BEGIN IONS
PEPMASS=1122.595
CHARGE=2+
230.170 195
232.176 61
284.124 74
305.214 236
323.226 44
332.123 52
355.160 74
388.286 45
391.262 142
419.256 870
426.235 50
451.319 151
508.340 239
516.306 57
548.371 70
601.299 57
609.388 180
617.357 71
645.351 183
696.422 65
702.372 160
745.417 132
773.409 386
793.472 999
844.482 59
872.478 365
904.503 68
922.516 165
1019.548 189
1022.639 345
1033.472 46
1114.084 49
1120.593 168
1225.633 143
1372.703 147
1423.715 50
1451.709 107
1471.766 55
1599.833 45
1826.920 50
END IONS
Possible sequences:
  (tmtpro)-NPEGAVFTW(ox)EPSTGK(tmtpro)	probable, 90%
PTMs: a TMTpro tag on the N-terminus, oxidation on W9 and a TMTpro tag on K15 | Theoretical neutral mass: 2243.1719 Da | Share of listed intensity explained: 86% | Order taken from the database: none
Ion assignments: internal-PEG (284.124) | intact tag (305.214) | internal-W(ox)E (332.123) | internal-PEGA (355.160) | a1+ (391.262) | b1+ (419.256) | y1+ (451.319) | y2+ (508.340) | b2+ (516.306) | internal-PEGAVF (601.299) | y3+ (609.388) | a3+ (617.357) | b3+ (645.351) | y4+ (696.422) | b4+ (702.372) | a5+ (745.417) | b5+ (773.409) | y5+ (793.472) | a6+ (844.482) | b6+ (872.478) | y6-H2O+ (904.503) | y6+ (922.516) | b7+ (1019.548) | precursor-NH3++ (1114.084) | b8+ (1120.593) | y8+ (1225.633) | y9+ (1372.703) | a10+ (1423.715) | b10+ (1451.709) | y10+ (1471.766) | y12+ (1599.833)

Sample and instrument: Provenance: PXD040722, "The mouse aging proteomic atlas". Species of origin: Mus musculus. Experimental condition: strain: C57BL/6J; genotype: wild type; mixed in run: ages 6, 15, 24 and 30 months. Peptides were generated by digestion with trypsin. Instrument used: Orbitrap Fusion Lumos.